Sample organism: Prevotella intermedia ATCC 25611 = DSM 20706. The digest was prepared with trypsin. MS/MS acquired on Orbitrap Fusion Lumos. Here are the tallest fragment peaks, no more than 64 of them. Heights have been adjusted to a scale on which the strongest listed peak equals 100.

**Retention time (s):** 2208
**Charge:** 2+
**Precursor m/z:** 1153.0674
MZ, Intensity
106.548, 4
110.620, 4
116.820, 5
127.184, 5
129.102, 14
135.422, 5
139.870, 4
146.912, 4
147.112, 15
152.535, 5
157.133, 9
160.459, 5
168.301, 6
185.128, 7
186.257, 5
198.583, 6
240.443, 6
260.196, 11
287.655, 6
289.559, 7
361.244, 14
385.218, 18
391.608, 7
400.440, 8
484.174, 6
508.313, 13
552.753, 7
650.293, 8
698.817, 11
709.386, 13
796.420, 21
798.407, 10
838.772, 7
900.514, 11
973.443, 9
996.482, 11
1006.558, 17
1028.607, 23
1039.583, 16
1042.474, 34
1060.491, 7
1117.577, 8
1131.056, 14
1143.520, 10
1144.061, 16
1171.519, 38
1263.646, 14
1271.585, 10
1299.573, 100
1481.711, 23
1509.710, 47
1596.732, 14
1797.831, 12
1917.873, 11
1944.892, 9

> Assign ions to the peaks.
y1-H2O: 129.102
y1: 147.112
a2: 157.133
b2: 185.128
y2: 260.196
y3: 361.244
y4: 508.313
b11++: 650.293
b12++: 698.817
y6: 709.386
y7: 796.420
b7: 798.407
y17++: 996.482
y9: 1006.558
b9: 1042.474
y10-NH3: 1117.577
a10: 1143.520
parent-H2O++: 1144.061
b10: 1171.519
y11: 1263.646
a11: 1271.585
b11: 1299.573
a13: 1481.711
b13: 1509.710
b14: 1596.732
b16: 1797.831
b17: 1944.892

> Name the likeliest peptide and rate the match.
AIEEQAREDEQPLSSNFTLK (confidence 0.99)

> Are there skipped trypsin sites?
missed=1; after R7.